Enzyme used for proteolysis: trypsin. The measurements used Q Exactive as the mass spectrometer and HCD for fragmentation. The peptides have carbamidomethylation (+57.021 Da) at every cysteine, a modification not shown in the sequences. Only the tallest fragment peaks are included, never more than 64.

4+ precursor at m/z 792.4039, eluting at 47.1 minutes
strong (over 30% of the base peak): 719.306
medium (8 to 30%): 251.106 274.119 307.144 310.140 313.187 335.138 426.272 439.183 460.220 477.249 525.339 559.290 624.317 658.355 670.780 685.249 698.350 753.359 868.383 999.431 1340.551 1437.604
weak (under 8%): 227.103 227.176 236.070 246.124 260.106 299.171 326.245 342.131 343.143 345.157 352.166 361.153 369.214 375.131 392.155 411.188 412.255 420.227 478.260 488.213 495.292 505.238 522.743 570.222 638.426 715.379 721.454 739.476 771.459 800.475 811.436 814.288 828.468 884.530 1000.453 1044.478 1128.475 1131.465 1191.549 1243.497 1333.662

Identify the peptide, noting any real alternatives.
AQILVLTYPLIGNYGIPPDEMDEFGLCK
How sure: near certain

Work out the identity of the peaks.
307.144 -> y(2), 420.227 -> y(3), 477.249 -> y(4), 624.317 -> y(5), 753.359 -> y(6), 868.383 -> y(7), 999.431 -> y(8), 1128.475 -> y(9), 1243.497 -> y(10), 1340.551 -> y(11), 670.780 -> y(11)^2, 1437.604 -> y(12), 719.306 -> y(12)^2, 313.187 -> b(3), 426.272 -> b(4), 525.339 -> b(5), 638.426 -> b(6), 739.476 -> b(7), 460.220 -> y(4)-17, 721.454 -> b(7)-18, 884.530 -> b(8)-18, 227.176 -> internal IL, 310.140 -> internal PPD, 326.245 -> internal ILV, 342.131 -> internal PDE, 392.155 -> internal GNYG, 439.183 -> internal PPDE, 495.292 -> internal PLIGN, 570.222 -> internal PPDEM, 658.355 -> internal PLIGNY, 685.249 -> internal PPDEMD

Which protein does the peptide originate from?
Multifunctional protein CAD (CAD, P27708), residues 47 to 74.

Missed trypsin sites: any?
No missed cleavages.

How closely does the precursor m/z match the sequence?
Calculated m/z 792.4014 implies an error of +3.1 ppm.

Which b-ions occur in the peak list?
b3, b4, b5, b6 and b7.